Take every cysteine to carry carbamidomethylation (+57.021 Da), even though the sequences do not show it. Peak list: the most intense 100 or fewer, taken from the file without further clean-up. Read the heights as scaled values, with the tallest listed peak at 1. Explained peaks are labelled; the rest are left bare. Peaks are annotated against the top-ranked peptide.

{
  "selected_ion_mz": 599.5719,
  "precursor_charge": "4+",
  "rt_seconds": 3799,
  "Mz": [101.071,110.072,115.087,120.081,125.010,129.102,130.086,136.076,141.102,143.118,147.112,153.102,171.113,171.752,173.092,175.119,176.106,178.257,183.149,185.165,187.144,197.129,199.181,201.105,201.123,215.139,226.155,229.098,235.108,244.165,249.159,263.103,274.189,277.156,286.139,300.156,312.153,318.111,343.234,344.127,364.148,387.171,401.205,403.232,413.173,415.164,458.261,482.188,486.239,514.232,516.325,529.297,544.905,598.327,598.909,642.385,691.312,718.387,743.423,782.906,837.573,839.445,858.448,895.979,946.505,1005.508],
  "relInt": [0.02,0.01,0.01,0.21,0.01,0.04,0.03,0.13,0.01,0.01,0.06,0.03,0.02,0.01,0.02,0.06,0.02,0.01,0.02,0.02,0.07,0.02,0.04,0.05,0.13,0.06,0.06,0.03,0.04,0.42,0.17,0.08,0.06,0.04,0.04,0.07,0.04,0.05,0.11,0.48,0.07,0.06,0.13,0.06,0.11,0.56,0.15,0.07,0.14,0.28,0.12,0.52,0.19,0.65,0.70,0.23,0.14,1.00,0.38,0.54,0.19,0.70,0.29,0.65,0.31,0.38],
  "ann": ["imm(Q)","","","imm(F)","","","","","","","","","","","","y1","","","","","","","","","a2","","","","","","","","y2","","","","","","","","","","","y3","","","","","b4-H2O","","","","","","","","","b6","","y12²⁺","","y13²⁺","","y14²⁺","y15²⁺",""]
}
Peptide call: DLQFTLIEPFRELFKDEVR [0.90]
PTMs: none
Elemental formula: C111H171N27O32
Error: +0.1 ppm
Share of listed intensity explained: 34%
Bonds covered: 7 of 18
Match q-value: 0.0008
Residues the ladder does not order: D1-F4, E8-D16

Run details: The sample was prepared from Polytomella sp. SAG 198.80. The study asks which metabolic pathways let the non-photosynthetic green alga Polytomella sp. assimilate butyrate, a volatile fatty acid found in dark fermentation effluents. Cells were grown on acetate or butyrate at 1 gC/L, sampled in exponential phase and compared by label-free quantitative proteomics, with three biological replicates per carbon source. The sample: strain: SAG 198.80; material: cells; medium: HAP medium with acetate (1 gC/L); time: exponential growth phase. The proteins were cleaved with trypsin. For these measurements the instrument was Q Exactive HF.